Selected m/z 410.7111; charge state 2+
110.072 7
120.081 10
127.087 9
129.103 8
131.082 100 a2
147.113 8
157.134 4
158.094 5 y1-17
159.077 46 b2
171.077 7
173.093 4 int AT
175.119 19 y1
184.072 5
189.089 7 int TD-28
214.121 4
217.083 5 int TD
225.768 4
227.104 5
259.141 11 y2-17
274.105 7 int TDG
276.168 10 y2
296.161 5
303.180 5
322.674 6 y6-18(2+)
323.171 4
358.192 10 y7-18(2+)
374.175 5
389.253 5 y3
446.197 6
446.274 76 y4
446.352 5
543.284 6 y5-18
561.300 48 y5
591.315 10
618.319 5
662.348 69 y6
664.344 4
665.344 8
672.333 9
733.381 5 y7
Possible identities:
1. SATDGLTR, very strong, 99%
Mods: none
Molecular formula: C32H57N11O14
Theoretical neutral mass: 819.4086 Da
Share of listed intensity explained: 76%
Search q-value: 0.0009
Precursor neutral mass: 819.408 Da
Cleavage: one end was not made by the enzyme
Stretches of unproven order: none

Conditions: The enzyme used for digestion was trypsin. Acquired with HCD fragmentation.